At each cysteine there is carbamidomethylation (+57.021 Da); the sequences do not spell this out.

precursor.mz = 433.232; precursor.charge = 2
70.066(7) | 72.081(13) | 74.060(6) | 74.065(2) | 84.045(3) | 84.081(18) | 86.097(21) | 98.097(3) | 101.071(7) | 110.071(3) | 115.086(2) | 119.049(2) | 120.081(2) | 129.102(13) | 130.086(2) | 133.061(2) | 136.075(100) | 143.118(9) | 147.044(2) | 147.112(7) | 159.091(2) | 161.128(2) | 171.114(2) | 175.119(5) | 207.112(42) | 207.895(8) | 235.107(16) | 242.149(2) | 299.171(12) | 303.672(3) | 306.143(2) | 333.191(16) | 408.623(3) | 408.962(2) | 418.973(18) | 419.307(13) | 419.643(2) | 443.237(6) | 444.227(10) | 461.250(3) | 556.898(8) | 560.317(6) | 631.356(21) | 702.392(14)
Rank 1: YAAVQWK [0.99]
Monoisotopic mass: 864.4494 Da
Matched intensity: 74%
Cleavages seen: 6 of 6
Observed mass: 864.449 Da
Residues the ladder does not order: none
Annotation: 136.075 imm(Y), 207.112 a2, 631.356 y5, 84.081 imm(K-NH3), 235.107 b2, 333.191 y2, 702.392 y6, 129.102 y1-H2O, 72.081 imm(V), 299.171 int AVQ, 444.227 y3-NH3, 143.118 int AV-CO, 101.071 imm(Q), 147.112 y1, 443.237 y3-H2O, 560.317 y4, 84.045 imm(Q-NH3), 461.250 y3, 171.114 int AV, 130.086 y1-NH3, 306.143 b3, 159.091 imm(W), 242.149 int AAV

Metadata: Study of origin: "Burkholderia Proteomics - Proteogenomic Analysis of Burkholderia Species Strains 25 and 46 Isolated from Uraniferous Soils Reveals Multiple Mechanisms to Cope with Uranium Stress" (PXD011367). The material is from Burkholderia sp. H5.7(2011). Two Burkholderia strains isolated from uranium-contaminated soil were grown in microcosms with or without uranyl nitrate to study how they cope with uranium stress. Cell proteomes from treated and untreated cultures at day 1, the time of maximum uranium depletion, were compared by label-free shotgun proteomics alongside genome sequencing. The sample: strain: SRS-46; genome: SAMN08567954; material: cells; treatment: untreated (no uranium); dose: 0 µM uranium; time: 1 day; medium: 4 M medium with 0.04% yeast extract. Proteins were proteolysed with trypsin. MS/MS acquired on Q Exactive.